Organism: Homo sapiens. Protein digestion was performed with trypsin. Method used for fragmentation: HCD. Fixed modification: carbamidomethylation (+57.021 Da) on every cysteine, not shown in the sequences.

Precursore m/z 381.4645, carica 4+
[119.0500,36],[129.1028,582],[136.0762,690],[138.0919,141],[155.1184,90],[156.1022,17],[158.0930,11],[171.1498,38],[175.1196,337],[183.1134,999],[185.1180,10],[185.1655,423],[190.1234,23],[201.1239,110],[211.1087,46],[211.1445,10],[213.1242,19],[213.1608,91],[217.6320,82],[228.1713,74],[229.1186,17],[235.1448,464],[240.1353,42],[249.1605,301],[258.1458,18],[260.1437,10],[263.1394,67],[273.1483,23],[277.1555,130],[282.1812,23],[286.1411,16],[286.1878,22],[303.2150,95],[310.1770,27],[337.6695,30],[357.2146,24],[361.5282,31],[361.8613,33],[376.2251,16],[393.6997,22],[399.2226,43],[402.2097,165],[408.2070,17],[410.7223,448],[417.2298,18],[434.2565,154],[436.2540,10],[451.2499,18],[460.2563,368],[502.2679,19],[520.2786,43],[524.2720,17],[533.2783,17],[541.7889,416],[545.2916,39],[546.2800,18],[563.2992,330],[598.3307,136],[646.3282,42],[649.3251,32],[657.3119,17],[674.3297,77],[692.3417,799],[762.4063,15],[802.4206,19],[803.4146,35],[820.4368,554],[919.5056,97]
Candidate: EVVLYVKEEMKR
Probability correct: 99%
PTMs: none; Molecular formula: C68H115N17O20S; Theoretical neutral mass: 1521.8225 Da; Mass error: +4.2 ppm; Taxon: Homo sapiens
Interpreted peaks: 136.0762 [imm. Y] | 158.0930 [y1-NH3] | 175.1196 [y1] | 185.1655 [internal VL-CO] | 201.1239 [a2] | 211.1087 [b2-H2O] | 213.1608 [internal VL] | 217.6320 [y3²⁺] | 228.1713 [internal VK] | 229.1186 [b2] | 235.1448 [internal YV-CO] | 240.1353 [internal KE-H2O] | 249.1605 [internal LY-CO] | 258.1458 [internal KE] | 260.1437 [internal MK] | 263.1394 [internal YV] | 273.1483 [y4-H2O²⁺] | 277.1555 [internal LY] | 286.1878 [y2-NH3] | 303.2150 [y2] | 310.1770 [b3-H2O] | 337.6695 [y5-H2O²⁺] | 357.2146 [internal VKE] | 361.5282 [y8³⁺] | 361.8613 [y8³⁺+i] | 376.2251 [internal VLY] | 399.2226 [y9³⁺] | 402.2097 [y6-NH3²⁺] | 410.7223 [y6²⁺] | 417.2298 [y3-NH3] | 434.2565 [y3] | 451.2499 [y7-H2O²⁺] | 460.2563 [y7²⁺] | 520.2786 [internal YVKE] | 533.2783 [y8-NH3²⁺] | 541.7889 [y8²⁺] | 545.2916 [b9²⁺] | 563.2992 [y4] | 598.3307 [y9²⁺] | 674.3297 [y5-H2O] | 692.3417 [y5] | 802.4206 [y6-H2O] | 803.4146 [y6-NH3] | 820.4368 [y6] | 919.5056 [y7]